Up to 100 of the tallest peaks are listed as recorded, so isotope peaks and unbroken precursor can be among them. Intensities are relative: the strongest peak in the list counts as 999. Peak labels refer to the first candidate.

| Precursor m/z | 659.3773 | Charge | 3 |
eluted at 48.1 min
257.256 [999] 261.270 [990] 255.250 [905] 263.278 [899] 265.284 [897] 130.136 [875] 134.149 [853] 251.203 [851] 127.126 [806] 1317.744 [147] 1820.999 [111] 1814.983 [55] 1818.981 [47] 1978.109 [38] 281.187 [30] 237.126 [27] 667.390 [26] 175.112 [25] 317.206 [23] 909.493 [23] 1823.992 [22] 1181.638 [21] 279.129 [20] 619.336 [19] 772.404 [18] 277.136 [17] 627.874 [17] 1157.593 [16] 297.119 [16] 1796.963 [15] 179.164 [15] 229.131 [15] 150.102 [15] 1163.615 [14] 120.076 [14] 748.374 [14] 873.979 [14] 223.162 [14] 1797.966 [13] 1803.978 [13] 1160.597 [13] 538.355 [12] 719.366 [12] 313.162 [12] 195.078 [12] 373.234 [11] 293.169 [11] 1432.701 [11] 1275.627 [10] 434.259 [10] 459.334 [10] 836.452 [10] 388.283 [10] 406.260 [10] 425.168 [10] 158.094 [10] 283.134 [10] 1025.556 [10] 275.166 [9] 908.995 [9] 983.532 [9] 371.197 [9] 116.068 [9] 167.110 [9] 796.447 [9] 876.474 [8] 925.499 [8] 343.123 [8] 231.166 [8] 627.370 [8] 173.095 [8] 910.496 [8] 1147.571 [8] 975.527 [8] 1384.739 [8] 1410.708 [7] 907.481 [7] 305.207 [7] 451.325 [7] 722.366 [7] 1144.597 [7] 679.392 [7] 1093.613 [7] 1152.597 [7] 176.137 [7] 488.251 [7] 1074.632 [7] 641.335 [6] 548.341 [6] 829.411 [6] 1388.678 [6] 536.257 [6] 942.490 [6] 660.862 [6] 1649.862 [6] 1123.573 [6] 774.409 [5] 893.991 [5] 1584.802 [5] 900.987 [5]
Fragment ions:
451.33	y1 +K[TMTpro]
538.36	y2 +S
667.39	y3 +E
796.45	y4 +E
679.39	y6^2+ +EK[TMTpro]
434.26	b1 +[TMTpro]-E
619.34	b3 +GQ
748.37	b4 +E
406.26	a1
127.13	tag reporter
130.14	tag reporter
134.15	tag reporter
Match: [TMTpro]-EGQEK[TMTpro]EESK[TMTpro]
Confidence: probable, 90%
Lower-ranked matches: n/a
Calculated mass: 1975.1044 Da; Error: +2.9 ppm; Backbone bonds with an ion: 7 of 8; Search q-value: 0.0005

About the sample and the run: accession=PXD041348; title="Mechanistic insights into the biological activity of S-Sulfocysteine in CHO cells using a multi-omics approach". The sample is from Cricetulus griseus. Experimental condition: run type: fraction series; strain: CHO-K1 GS; material: cells; extract: tryptic peptides, high pH reversed-phase fraction; fraction: fraction 2. Protease: trypsin. The data come from timsTOF Pro.